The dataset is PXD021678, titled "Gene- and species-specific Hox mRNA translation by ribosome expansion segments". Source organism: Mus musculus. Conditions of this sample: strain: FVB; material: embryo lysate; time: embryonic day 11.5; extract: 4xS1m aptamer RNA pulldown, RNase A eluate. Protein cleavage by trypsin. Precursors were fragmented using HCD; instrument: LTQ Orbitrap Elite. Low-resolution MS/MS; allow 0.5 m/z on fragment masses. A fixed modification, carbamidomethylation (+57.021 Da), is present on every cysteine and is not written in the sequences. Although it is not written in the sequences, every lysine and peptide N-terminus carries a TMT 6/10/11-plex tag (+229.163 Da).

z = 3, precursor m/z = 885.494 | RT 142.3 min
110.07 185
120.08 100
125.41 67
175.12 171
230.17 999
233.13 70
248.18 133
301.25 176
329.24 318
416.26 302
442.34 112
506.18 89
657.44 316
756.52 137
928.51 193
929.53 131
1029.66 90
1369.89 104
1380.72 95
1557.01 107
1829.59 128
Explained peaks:
ion	m/z
y1	175.12
y3	416.26
y8	928.51
y12	1557.01
b1	329.24
b2	442.34
b5	657.44
b6	756.52
b13	1369.89
a1	301.25
y8 iso1	929.53
Possible identities:
1. VLSGAVAAEAAEAKGPGWDLQR: probable
Calculated monoisotopic mass: 2653.4593 Da
Intensity explained: 51%
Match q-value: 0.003
Protein match: Spliceosome associated factor 3, U4/U6 recycling protein (Sart3, Q9JLI8)
Residues: 38-59
Species: Mus musculus
Observed mass: 2653.460 Da
Residues the ladder does not order: S3-A5, A7-A10, A11-A13, G15-D19, L20-Q21